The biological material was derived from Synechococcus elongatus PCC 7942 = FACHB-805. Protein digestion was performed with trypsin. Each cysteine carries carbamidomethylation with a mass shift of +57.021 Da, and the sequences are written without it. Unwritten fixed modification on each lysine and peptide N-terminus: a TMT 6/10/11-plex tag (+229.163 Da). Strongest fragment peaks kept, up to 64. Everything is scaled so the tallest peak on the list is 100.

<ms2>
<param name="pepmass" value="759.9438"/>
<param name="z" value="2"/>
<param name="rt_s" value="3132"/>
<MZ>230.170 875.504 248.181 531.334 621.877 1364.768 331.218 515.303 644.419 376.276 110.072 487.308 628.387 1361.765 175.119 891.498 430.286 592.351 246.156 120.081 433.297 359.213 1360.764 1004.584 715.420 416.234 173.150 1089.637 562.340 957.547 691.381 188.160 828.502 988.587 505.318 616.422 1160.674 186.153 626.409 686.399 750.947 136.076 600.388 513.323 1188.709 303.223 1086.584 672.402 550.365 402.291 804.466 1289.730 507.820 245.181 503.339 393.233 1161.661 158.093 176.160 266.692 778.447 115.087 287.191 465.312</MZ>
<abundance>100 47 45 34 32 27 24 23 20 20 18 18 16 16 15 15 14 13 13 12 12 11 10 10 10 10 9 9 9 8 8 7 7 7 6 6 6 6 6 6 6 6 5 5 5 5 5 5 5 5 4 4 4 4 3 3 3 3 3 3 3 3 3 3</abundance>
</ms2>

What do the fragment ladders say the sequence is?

The 2+ precursor ion, m/z 759.9438, has neutral mass 1517.873 Da.

Take water plus a proton (19.018) as the start and read the y series from the C-terminus:
y1 376.276: +357.258 = K(+229.16)
y2 433.297: +57.021 = G
y3 562.340: +129.043 = E
y4 691.381: +129.041 = E
y5 804.466: +113.085 = L/I
y6 891.498: +87.032 = S
y7 1004.584: +113.086 = L/I
y? 1160.674: +156.090 = possibly R, or G + V (order not shown)
Between the last y ion and the whole peptide (MH+): 358.21 = E with the terminal +229.16

Here is the b series, read from the N-terminus and starting from a proton (1.007):
b1 359.213: +358.206 = E with the terminal +229.16
b2 416.234: +57.021 = G
b3 515.303: +99.069 = V
b4 628.387: +113.084 = L/I
b5 715.420: +87.033 = S
b6 828.502: +113.082 = L/I
b7 957.547: +129.045 = E
b8 1086.584: +129.037 = E
The whole peptide (MH+ - H2O) lies 414.29 above the last b ion, matching possibly G + K(+229.16) (order not shown)

EGVISLEEGK matches; calculated mass 1517.871 Da. Note that the steps do not separate L from I.

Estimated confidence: 0.99
Peak assignments:
| m/z | ion |
|---|---|
| 230.170 | intact tag |
| 331.218 | a1 |
| 359.213 | b1 |
| 376.276 | y1 |
| 416.234 | b2 |
| 433.297 | y2 |
| 487.308 | a3 |
| 515.303 | b3 |
| 562.340 | y3 |
| 600.388 | a4 |
| 628.387 | b4 |
| 691.381 | y4 |
| 715.420 | b5 |
| 804.466 | y5 |
| 828.502 | b6 |
| 891.498 | y6 |
| 957.547 | b7 |
| 1004.584 | y7 |
| 1086.584 | b8 |
| 1160.674 | y9 |